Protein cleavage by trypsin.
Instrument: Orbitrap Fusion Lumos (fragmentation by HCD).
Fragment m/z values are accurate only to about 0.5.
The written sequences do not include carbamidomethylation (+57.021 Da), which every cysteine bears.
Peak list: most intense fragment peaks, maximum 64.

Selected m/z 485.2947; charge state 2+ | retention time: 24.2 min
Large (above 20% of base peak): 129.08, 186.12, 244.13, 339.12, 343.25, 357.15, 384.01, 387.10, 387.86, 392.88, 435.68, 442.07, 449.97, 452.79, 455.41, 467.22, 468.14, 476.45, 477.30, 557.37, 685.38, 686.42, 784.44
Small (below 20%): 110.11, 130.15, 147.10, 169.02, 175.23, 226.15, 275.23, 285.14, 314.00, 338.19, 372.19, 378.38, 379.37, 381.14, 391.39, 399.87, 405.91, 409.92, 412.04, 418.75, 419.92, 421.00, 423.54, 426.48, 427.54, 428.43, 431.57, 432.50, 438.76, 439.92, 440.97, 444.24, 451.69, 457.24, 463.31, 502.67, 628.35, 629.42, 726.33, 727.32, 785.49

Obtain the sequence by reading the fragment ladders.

The precursor has m/z 485.2947 and charge 2+, which gives a neutral mass of 968.575 Da.

Starting from water plus a proton (19.018), the y series reads from the C-terminus:
y1 147.10: +128.08 = K/Q
y2 244.13: +97.03 = P
y3 372.19: +128.06 = K/Q
y5 557.37: +185.18 = tentatively A + N, or G + K/Q, order unknown
y6 628.35: +70.98 = A
y7 685.38: +57.03 = G
y8 784.44: +99.06 = V
Taking the last y ion from MH+ leaves 185.14 = tentatively A + N, or G + K/Q, order unknown

The b series is read from the N-terminus and starts from a proton (1.007):
b2 186.12: +185.11 = tentatively A + N, or G + K/Q, order unknown
b3 285.14: +99.02 = V
b 726.33: +441.19 = residues left unassigned
Taking water and the last b ion from MH+ leaves 225.24 = tentatively K/Q + P, order unknown

Partial sequence: [gap 185.11]VGA[gap 185.18](K/Q)P(K/Q).

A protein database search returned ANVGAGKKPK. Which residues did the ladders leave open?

Gap 185.11 -> AN (185.080)
Gap 185.18 -> GK (185.116)
Peptide mass: 968.577 Da (calculated).

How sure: near certain, 99%
Peak identities: 129.08 -> y1-H2O, 147.10 -> y1, 169.02 -> b2-NH3, 186.12 -> b2, 226.15 -> y2-H2O, 244.13 -> y2, 285.14 -> b3, 343.25 -> y7^2+, 372.19 -> y3, 392.88 -> y8^2+, 449.97 -> y9^2+, 476.45 -> p-H2O^2+, 557.37 -> y5, 628.35 -> y6, 685.38 -> y7, 686.42 -> y7 13C, 726.33 -> b8, 784.44 -> y8, 785.49 -> y8 13C